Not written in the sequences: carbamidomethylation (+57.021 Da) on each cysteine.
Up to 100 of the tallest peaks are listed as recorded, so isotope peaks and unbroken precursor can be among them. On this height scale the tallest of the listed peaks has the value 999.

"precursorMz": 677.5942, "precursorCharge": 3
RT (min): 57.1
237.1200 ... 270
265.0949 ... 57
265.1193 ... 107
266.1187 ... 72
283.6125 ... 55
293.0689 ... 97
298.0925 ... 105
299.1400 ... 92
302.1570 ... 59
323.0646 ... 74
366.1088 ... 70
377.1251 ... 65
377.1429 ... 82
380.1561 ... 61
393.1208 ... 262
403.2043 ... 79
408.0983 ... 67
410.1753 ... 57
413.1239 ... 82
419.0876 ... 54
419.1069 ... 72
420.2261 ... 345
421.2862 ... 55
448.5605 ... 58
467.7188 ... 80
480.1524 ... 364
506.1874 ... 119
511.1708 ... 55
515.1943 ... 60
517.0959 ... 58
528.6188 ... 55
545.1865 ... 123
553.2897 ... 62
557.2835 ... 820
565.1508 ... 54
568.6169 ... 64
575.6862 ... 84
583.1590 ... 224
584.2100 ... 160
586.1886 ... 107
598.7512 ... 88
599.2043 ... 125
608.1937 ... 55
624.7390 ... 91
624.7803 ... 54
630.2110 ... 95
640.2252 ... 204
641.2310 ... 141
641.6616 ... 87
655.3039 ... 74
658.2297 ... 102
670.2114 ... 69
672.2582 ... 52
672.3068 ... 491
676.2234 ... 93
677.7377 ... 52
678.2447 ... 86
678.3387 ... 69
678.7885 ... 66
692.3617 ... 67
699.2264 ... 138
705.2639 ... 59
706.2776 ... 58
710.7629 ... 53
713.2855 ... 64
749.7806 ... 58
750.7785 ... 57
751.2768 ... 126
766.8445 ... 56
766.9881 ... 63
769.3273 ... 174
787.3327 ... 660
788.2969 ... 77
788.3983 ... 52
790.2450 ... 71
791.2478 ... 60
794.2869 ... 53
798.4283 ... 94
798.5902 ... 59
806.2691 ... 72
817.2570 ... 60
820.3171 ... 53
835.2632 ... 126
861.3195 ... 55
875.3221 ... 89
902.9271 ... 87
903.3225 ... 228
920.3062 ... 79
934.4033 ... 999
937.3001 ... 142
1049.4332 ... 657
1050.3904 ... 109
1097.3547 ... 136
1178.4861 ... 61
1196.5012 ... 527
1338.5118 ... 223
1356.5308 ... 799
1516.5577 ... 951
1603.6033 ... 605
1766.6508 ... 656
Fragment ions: 420.2261 = y3 | 557.2835 = y4 | 672.3068 = y5 | 787.3327 = y6 | 934.4033 = y7 | 1049.4332 = y8 | 1196.5012 = y9 | 598.7512 = y9^2 | 1356.5308 = y10 | 1516.5577 = y11 | 1603.6033 = y12 | 1766.6508 = y13 | 265.1193 = b2 | 835.2632 = b6 | 1097.3547 = b8 | 806.2691 = b12^2 | 403.2043 = y3-17 | 769.3273 = y6-18 | 1178.4861 = y9-18 | 1338.5118 = y10-18 | 749.7806 = y11-18^2 | 875.3221 = y13-17^2 | 410.1753 = b3-18 | 817.2570 = b6-18 | 237.1200 = a2 | 298.0925 = int HC | 408.0983 = int SCC | 413.1239 = int DHC | 583.1590 = int CCFD
Putative IDs:
1. TYYSCCFDFDDHCLK, 0.99
Modifications: only the fixed ones; Molecular formula: C88H119N21O29S3; Calculated mass: 2029.7645 Da; Error: -1.8 ppm; Bonds covered: 11 of 14; From protein: Ectonucleotide pyrophosphatase/phosphodiesterase 2 (LOC116055694, A0A8C9XMB3); Protein positions: 76-90; Neutral mass: 2029.761 Da; Order taken from the database: T1-Y2, C13-K15

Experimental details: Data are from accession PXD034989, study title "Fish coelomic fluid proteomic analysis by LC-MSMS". Protease: trypsin. For these measurements the instrument was timsTOF Pro.